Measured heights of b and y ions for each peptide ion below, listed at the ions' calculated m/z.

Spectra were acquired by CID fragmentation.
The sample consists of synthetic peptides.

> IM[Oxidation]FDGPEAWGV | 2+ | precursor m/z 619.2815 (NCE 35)
(877.376,999) b8;
(1063.455,713) b9;
(561.267,571) y5;
(361.187,464) y3;
(432.224,357) y4;
(806.339,357) b7;
(523.222,321) b4;
(830.368,250) y8;
(408.195,214) b3;
(580.244,214) b5;
(715.341,178) y7;
(1120.477,143) b10;
(261.127,71) b2;
(658.320,71) y6;
(175.108,36) y2;
(977.436,36) y9

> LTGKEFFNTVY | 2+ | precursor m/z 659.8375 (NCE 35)
(569.301,999) b10(2+);
(519.766,436) b9(2+);
(524.261,266) y8(2+);
(1038.526,255) b9;
(823.435,191) b7;
(1137.594,159) b10;
(676.366,149) b6;
(603.295,128) y10(2+);
(937.478,128) b8;
(529.298,117) b5;
(643.309,117) y5;
(215.139,106) b2;
(400.255,106) b4;
(552.772,106) y9(2+);
(1104.536,106) y9;
(281.150,64) y2;
(496.240,64) y4;
(1047.515,53) y8;
(382.197,42) y3;
(272.160,32) b3;
(469.243,32) b8(2+);
(790.377,21) y6;
(919.420,21) y7;
(412.221,11) b7(2+)

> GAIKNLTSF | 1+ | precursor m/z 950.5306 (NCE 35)
(785.452,999) b8;
(597.372,819) b6;
(698.420,769) b7;
(709.388,430) y6;
(484.288,260) b5;
(822.472,260) y7;
(467.250,80) y4;
(370.245,70) b4;
(581.293,40) y5

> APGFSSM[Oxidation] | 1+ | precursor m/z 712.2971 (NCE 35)
(547.251,999) b6;
(641.260,939) y6;
(373.187,679) b4;
(460.219,669) b5;
(544.207,410) y5;
(340.117,390) y3;
(487.186,190) y4;
(253.085,180) y2;
(226.119,100) b3

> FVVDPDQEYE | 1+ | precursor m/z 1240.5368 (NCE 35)
(780.305,999) y6;
(1093.468,999) y9;
(930.420,879) b8;
(895.332,659) y7;
(994.400,390) y8;
(801.378,230) b7;
(568.225,50) y4;
(673.319,50) b6;
(461.239,20) b4

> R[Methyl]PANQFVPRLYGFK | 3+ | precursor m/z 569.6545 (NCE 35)
(780.925,999) b13(2+);
(880.504,280) y7;
(707.391,250) b12(2+);
(540.807,210) b9(2+);
(563.824,200) y9(2+);
(581.315,140) b5;
(728.384,140) b6;
(440.756,120) y7(2+);
(768.920,90) y13(2+);
(414.230,60) b7(2+);
(678.880,60) b11(2+);
(827.452,60) b7;
(364.696,50) b6(2+);
(453.257,40) b4;
(514.266,40) y4;
(627.853,40) y10(2+);
(291.161,30) b5(2+);
(294.181,30) y2;
(351.203,30) y3;
(490.290,30) y8(2+);
(597.349,30) b10(2+);
(979.572,30) y8;
(268.177,20) b2;
(462.756,20) b8(2+);
(720.393,20) y12(2+);
(227.132,10) b4(2+);
(339.214,10) b3;
(627.350,10) y5;
(684.875,10) y11(2+);
(783.451,10) y6;
(1126.641,10) y9

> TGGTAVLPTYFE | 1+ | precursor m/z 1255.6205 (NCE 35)
(656.293,999) y5;
(769.377,410) y6;
(961.499,300) b10;
(1108.567,240) b11;
(600.335,80) b7;
(868.445,50) y7;
(798.436,40) b9;
(939.482,30) y8;
(458.192,20) y3;
(697.388,20) b8;
(1097.551,20) y10

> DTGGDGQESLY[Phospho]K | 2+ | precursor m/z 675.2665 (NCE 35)
(567.229,999) y10(2+);
(904.381,480) y7;
(590.259,370) y4;
(390.142,360) y2;
(1133.451,280) y10;
(719.301,220) y5;
(1019.408,190) y8;
(446.152,170) b5;
(503.173,170) b6;
(617.753,150) y11(2+);
(760.274,140) b8;
(631.232,130) b7;
(1076.430,130) y9;
(960.391,120) b10;
(1203.420,90) b11;
(847.306,70) b9;
(331.125,60) b4;
(538.718,50) y9(2+);
(217.082,40) b2;
(510.208,20) y8(2+);
(274.103,10) b3;
(452.694,10) y7(2+)

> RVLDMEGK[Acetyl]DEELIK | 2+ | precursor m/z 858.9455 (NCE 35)
(1086.525,999) b9;
(1233.603,959) y10;
(484.288,869) b4;
(1457.694,769) b12;
(1344.610,679) b11;
(1570.778,619) b13;
(631.366,559) y5;
(744.371,410) b6;
(971.498,350) b8;
(1215.567,320) b10;
(672.809,300) b11(2+);
(973.520,280) y8;
(729.351,210) b12(2+);
(608.287,180) b10(2+);
(502.324,140) y4;
(615.328,120) b5;
(746.393,120) y6;
(369.261,110) b3;
(373.281,100) y3;
(801.392,90) b7;
(543.766,80) b9(2+);
(486.253,60) b8(2+);
(785.893,60) b13(2+);
(487.264,50) y8(2+);
(1102.563,50) y9;
(260.197,40) y2;
(551.785,40) y9(2+);
(731.361,40) y12(2+);
(1348.630,40) y11;
(401.200,30) b7(2+);
(617.305,30) y10(2+);
(674.819,30) y11(2+);
(1461.714,30) y12;
(256.177,20) b2;
(916.499,20) y7;
(1560.783,20) y13;
(458.753,10) y7(2+)